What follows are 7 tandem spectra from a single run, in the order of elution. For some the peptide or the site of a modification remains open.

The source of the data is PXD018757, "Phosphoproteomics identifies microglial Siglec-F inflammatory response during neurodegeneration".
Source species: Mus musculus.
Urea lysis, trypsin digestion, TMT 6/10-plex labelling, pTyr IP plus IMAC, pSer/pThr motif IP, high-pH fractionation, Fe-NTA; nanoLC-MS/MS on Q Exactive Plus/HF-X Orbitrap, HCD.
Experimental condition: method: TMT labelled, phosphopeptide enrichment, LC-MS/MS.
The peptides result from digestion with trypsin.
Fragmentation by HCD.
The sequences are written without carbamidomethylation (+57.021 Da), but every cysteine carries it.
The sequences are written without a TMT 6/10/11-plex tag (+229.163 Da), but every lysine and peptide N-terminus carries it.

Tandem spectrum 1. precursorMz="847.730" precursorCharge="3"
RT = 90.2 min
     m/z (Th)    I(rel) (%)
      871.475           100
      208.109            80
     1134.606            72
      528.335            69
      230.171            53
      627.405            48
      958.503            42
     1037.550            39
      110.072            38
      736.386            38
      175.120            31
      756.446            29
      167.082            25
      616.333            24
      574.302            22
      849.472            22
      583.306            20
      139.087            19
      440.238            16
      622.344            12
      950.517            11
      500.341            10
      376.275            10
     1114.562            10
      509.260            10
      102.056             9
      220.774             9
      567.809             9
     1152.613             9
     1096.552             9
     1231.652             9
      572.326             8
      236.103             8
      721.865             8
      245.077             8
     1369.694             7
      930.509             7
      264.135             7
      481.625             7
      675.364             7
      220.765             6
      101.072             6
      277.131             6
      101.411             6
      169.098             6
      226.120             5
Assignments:
ion	m/z
y1	175.12
y4	440.24
b4	528.34
b5	627.41
b6	756.45
b7	871.48
b8	958.50
y5-H3PO4	509.26
y6-H3PO4	622.34
y7-H3PO4	736.39
y8-H3PO4	849.47
y9-H3PO4	950.52
y10-H3PO4	1037.55
y11-H3PO4	1134.61
y11-H3PO4(2+)	567.81
y12-H3PO4	1231.65
y12-H3PO4(2+)	616.33
b10-H3PO4	1114.56
a4	500.34
a8	930.51
int. ED	245.08
immonium E	102.06
immonium H	110.07
intact tag	230.17
Hits: {"LGGAVEDSSS(+79.97)PPSTLNLS(+79.97)GAHR": 0.90, "LGGAVEDSS(+79.97)SPPSTLNLS(+79.97)GAHR": 0.05}
The peaks do not settle the modification site.

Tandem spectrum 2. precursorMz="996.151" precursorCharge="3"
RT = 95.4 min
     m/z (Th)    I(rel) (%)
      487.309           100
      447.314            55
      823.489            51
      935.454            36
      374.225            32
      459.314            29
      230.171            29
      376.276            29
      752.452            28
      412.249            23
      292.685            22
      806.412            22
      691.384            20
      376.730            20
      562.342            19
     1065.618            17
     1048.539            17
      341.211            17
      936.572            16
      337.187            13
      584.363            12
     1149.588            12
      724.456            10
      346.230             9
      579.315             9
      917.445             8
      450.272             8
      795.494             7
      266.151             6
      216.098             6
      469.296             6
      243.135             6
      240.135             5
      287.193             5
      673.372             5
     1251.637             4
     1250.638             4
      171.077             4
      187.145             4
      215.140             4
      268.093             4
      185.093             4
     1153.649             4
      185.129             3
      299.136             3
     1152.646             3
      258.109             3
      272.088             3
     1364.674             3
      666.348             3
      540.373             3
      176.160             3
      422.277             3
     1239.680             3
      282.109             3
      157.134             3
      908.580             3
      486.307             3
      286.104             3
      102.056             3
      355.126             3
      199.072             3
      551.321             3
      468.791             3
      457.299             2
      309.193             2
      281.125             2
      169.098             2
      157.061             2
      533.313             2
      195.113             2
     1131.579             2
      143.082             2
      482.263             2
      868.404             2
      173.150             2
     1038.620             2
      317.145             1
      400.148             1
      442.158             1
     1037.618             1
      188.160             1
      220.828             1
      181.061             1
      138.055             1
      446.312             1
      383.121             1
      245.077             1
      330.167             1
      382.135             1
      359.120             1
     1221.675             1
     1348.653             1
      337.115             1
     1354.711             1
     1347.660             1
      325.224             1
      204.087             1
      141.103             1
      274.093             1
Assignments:
ion	m/z
y1	376.28
y2	447.31
y3	562.34
y4	691.38
y5	806.41
y6	935.45
y7	1048.54
y8	1149.59
y9	1250.64
y10	1364.67
b1	287.19
b2	374.23
b3	487.31
b4	584.36
b6	752.45
b7	823.49
b8	936.57
b9	1065.62
b10	1152.65
b11	1239.68
b12	1354.71
y4-H2O	673.37
y4-H2O(2+)	337.19
y6-H2O	917.45
y8-H2O	1131.58
y10-NH3	1347.66
b3-H2O	469.30
b11-H2O	1221.68
a2	346.23
a3	459.31
a6	724.46
a7	795.49
a8	908.58
a9	1037.62
int. PA-CO	141.10
int. AA	143.08
int. AL-CO	157.13
int. PA	169.10
int. AL	185.13
int. TI-CO	187.15
int. PP	195.11
int. TI	215.14
int. TN	216.10
int. PAA	240.14
int. LE	243.14
int. ED	245.08
int. PPA	266.15
int. TNT-H2O	299.14
int. TNT	317.15
int. LES	330.17
int. PPAAL	450.27
int. PAALE	482.26
int. PPAALE	579.32
immonium E	102.06
intact tag	230.17
b10 iso1	1153.65
y9 iso1	1251.64
y10-NH3 iso1	1348.65
Hits: {"GSLPPAALESSDS(+79.97)TNTTIEDEDAK": 0.75, "GSLPPAALESSDST(+79.97)NTTIEDEDAK": 0.20}
The peaks do not settle the modification site.

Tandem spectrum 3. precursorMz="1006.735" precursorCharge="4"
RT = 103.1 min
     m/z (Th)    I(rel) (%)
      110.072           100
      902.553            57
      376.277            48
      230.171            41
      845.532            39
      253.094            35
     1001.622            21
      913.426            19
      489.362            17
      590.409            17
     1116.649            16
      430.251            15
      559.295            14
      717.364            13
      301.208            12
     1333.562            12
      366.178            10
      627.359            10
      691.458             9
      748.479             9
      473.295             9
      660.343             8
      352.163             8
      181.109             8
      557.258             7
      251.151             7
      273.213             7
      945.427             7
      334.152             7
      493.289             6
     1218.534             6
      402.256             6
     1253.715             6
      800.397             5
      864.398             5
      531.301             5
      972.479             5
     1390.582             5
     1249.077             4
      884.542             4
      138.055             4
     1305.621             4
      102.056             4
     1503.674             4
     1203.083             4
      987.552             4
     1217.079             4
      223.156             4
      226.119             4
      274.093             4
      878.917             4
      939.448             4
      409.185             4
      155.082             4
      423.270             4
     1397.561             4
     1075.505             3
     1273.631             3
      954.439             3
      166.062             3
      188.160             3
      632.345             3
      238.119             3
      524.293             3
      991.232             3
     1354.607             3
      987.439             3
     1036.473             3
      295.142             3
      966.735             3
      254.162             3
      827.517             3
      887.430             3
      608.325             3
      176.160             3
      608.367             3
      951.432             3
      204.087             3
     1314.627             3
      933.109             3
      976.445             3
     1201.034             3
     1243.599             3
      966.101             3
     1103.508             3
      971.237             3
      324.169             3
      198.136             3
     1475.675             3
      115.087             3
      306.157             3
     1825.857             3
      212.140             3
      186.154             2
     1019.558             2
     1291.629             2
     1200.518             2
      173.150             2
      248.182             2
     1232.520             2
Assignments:
ion	m/z
y1	376.28
y2	489.36
y3	590.41
y4	691.46
y5	748.48
y6	845.53
y6(2+)	423.27
y7	902.55
y8	1001.62
y9	1116.65
y10	1253.72
y10(2+)	627.36
b1	301.21
b2	430.25
b3	559.30
b4	660.34
b5	717.36
b6	864.40
b7	951.43
b11	1397.56
y6-H2O	827.52
y7-H2O	884.54
b6-CH4SO	800.40
b7-CH4SO	887.43
b9-CH4SO	1103.51
b10-CH4SO	1218.53
b11-CH4SO	1333.56
b12-CH4SO	1390.58
b13-CH4SO	1503.67
b16-H3PO4(2+)	945.43
a1	273.21
a2	402.26
a3	531.30
a4	632.35
int. GP	155.08
int. LH-CO	223.16
int. LH	251.15
int. HD	253.09
int. PR	254.16
int. HDV	352.16
int. LHD	366.18
int. HDVG	409.19
immonium E	102.06
immonium H	110.07
intact tag	230.17
Hits: {"AEETGM(+15.99)SSEDDGLPRS(+79.97)PPEM(+15.99)SLLHDVGPGTTIK": 0.85, "AEETGM(+15.99)SSEDDGLPRSPPEM(+15.99)S(+79.97)LLHDVGPGTTIK": 0.10}
The peaks do not settle the modification site.

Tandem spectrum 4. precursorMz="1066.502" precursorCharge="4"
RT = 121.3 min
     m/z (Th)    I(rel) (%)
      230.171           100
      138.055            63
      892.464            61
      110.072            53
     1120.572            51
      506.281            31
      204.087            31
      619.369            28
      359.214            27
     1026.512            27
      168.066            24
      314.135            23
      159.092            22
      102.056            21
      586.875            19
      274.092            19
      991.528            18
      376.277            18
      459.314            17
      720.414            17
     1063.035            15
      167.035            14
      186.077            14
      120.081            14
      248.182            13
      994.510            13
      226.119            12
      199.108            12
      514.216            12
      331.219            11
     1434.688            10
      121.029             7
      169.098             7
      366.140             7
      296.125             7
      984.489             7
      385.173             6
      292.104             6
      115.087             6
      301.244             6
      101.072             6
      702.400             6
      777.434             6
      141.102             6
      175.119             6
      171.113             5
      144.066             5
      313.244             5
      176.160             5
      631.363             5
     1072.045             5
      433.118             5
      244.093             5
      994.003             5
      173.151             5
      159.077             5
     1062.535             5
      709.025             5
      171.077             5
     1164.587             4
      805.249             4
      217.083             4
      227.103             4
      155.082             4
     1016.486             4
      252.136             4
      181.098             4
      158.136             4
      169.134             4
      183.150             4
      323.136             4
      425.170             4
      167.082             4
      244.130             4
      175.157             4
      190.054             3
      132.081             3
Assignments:
ion	m/z
y1	376.28
b1	359.21
b2	506.28
b3	619.37
b4	720.41
b5	777.43
b6	892.46
b7	991.53
b8	1120.57
y2-CH4SO	459.31
y4-CH4SO	631.36
y14-NH3(2+)	1026.51
b4-H2O	702.40
a1	331.22
int. AGD	244.09
int. PTD-H2O	296.13
int. PTD	314.14
int. PTDA	385.17
int. PTDAE	514.22
immonium E	102.06
immonium H	110.07
immonium F	120.08
immonium W	159.09
intact tag	230.17
Hits: {"EFITGDVEPTDAES(+79.97)AWHSENEEEDKLAGDM(+15.99)K": 0.35, "EFITGDVEPTDAESAWHS(+79.97)ENEEEDKLAGDM(+15.99)K": 0.35, "EFITGDVEPT(+79.97)DAESAWHSENEEEDKLAGDM(+15.99)K": 0.20}
The peaks do not settle the modification site.

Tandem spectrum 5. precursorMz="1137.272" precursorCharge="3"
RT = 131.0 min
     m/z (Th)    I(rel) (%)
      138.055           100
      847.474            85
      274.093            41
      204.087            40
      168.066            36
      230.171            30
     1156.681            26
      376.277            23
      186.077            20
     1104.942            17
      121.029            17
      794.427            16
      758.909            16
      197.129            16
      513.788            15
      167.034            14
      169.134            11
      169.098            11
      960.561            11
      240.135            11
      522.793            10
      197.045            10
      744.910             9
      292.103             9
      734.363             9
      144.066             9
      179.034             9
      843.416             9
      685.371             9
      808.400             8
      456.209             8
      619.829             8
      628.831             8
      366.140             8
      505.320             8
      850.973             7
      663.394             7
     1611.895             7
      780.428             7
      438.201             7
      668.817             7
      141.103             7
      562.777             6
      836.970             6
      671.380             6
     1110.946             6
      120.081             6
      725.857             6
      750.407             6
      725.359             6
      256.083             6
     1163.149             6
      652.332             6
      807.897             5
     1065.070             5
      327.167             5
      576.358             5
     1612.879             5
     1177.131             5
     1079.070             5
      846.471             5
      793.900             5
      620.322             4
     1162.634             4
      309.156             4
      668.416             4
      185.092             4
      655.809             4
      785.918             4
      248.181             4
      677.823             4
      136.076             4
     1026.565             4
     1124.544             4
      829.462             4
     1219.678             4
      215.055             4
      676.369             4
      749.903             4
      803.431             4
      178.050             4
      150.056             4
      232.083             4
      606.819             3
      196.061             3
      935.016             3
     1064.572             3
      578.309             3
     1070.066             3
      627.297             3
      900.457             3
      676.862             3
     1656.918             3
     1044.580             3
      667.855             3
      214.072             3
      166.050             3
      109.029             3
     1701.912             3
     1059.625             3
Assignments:
ion	m/z
y1	376.28
y2	505.32
y3	576.36
y4	663.39
y6	847.47
y7	960.56
y8	1059.63
y9	1156.68
y14	1611.90
b8	1124.54
b8(2+)	562.78
b9(2+)	627.30
b10(2+)	677.82
b11(2+)	734.36
b12(2+)	807.90
b13(2+)	843.42
y6-H2O	829.46
b4-H2O	668.42
b8-H3PO4	1026.57
b8-H3PO4(2+)	513.79
b9-H3PO4(2+)	578.31
b10-H3PO4(2+)	628.83
b10-H2O(2+)	668.82
b11-H3PO4(2+)	685.37
b11-H2O(2+)	725.36
b11-NH3(2+)	725.86
b12-H3PO4(2+)	758.91
b13-H3PO4(2+)	794.43
b14-H3PO4(2+)	850.97
b16-H3PO4(2+)	935.02
int. PAA	240.14
int. PAAS	327.17
int. PAASE	456.21
immonium F	120.08
intact tag	230.17
b12(2+) iso1	808.40
Hits: {"RRGSGS(+79.97)VDETLFALPAASEPVIPSSAEK": 0.50, "RRGS(+79.97)GSVDETLFALPAASEPVIPSSAEK": 0.45}
The peaks do not settle the modification site.

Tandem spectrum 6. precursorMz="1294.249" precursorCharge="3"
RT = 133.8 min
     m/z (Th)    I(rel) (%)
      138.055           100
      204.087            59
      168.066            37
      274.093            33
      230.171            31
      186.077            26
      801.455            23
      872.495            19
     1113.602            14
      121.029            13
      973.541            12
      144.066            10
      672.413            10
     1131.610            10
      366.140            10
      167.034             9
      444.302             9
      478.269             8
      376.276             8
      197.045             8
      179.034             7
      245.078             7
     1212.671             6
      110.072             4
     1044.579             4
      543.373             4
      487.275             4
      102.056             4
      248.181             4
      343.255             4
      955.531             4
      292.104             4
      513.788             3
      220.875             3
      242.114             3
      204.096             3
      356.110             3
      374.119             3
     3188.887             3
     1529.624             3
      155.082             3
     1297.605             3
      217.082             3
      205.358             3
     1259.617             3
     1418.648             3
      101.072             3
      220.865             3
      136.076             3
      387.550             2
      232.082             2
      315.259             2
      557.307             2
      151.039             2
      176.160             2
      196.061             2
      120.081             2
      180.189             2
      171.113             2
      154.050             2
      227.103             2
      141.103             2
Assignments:
ion	m/z
b1	343.26
b2	444.30
b3	543.37
b4	672.41
b5	801.46
b6	872.50
b7	973.54
b8	1044.58
b9	1131.61
b7-H2O	955.53
b9-H2O	1113.60
b10-H2O	1212.67
a1	315.26
int. DEE-H2O	356.11
int. DEE	374.12
immonium Q	101.07
immonium E	102.06
intact tag	230.17
Hits: {"LTVEEATASVSEGGGLQGISMKDS(+79.97)DEEDEEDD": 0.30, "LTVEEATASVSEGGGLQGIS(+79.97)MKDSDEEDEEDD": 0.30, "LTVEEATASVS(+79.97)EGGGLQGISMKDSDEEDEEDD": 0.15, "LTVEEATAS(+79.97)VSEGGGLQGISMKDSDEEDEEDD": 0.15}
The peaks do not settle the modification site.

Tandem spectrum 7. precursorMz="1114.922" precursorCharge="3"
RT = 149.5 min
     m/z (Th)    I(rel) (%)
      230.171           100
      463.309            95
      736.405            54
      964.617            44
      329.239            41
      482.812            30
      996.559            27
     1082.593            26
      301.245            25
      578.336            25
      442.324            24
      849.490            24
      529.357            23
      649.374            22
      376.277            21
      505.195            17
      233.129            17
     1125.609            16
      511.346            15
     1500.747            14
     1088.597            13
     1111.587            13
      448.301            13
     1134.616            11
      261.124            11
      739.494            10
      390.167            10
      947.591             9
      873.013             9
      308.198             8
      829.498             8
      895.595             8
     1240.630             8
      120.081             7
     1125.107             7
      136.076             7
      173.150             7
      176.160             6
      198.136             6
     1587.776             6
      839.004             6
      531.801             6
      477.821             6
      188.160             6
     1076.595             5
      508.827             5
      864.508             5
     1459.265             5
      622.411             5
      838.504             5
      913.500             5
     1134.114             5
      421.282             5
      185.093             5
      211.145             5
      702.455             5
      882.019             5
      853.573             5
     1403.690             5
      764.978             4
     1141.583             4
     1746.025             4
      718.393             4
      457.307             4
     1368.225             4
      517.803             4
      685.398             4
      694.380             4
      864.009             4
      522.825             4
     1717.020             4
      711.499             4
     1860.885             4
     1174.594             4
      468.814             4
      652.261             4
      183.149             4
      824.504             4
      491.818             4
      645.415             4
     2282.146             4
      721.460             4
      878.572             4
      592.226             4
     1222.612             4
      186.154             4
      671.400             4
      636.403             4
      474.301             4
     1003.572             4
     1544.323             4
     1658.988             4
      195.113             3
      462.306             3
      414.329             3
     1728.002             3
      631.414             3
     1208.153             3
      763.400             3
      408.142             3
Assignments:
ion	m/z
y1	376.28
y2	463.31
y3	578.34
y4	649.37
y5	736.41
y6	849.49
y7	996.56
y8	1111.59
y9	1240.63
y10	1403.69
y11	1500.75
y12	1587.78
y15	1860.89
b1	329.24
b2	442.32
b3	529.36
b5	739.49
b6	895.60
b6(2+)	448.30
b7(2+)	531.80
b10(2+)	685.40
y5-H2O	718.39
y9-H2O	1222.61
b3-H2O	511.35
b6-NH3	878.57
b7-H3PO4	964.62
b7-H3PO4(2+)	482.81
b10-H3PO4(2+)	636.40
b12-H3PO4(2+)	721.46
b13-H3PO4(2+)	764.98
b14-H3PO4(2+)	829.50
b15-H3PO4(2+)	873.01
b19-H3PO4(2+)	1125.11
a1	301.25
a2	414.33
a5	711.50
int. PL-CO	183.15
int. SP	185.09
int. PP	195.11
int. PL	211.15
int. PY-CO	233.13
int. PY	261.12
int. PPL	308.20
int. PYE	390.17
int. YED	408.14
int. PPLL	421.28
int. PYED	505.20
int. PYEDF	652.26
immonium F	120.08
immonium Y	136.08
intact tag	230.17
b19-H3PO4(2+) iso1	1125.61
Hits: {"VLSPLRS(+79.97)PPLLGSESPYEDFLSADSK": 0.99}